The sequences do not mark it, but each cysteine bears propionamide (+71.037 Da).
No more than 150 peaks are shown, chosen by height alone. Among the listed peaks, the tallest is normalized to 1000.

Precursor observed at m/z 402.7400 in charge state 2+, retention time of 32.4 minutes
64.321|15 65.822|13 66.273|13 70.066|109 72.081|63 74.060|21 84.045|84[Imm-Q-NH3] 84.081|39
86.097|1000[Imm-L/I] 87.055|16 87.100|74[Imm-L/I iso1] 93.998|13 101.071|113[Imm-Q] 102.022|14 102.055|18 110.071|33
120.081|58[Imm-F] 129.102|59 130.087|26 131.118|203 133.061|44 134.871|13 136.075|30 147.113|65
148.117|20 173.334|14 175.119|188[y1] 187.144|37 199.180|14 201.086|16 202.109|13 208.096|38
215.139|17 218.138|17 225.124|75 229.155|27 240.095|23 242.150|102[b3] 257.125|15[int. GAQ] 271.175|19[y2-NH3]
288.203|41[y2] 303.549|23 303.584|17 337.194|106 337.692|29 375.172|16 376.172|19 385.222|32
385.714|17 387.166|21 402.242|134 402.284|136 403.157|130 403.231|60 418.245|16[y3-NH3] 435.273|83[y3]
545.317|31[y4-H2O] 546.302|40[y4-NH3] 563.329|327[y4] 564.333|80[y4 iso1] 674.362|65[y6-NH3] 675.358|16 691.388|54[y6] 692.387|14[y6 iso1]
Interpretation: LGAQFLR, very high
Molecular formula: C37H61N11O9; Error: +0.1 ppm; Bond coverage: 5 of 6; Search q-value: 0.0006; Protein's organism: Bos taurus

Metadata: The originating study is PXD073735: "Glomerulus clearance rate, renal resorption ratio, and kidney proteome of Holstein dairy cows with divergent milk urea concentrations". Species sampled: Bos taurus. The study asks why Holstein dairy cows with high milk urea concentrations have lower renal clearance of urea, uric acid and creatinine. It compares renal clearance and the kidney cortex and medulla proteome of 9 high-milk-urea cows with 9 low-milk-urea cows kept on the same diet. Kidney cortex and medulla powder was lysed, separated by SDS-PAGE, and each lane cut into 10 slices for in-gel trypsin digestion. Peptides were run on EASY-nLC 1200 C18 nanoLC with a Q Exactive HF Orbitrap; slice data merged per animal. The sample: strain: German Holstein; material: kidney cortex and medulla; medium: total mixed ration, 15% crude protein. The proteins underwent trypsin digestion. Instrument used: Q Exactive HF.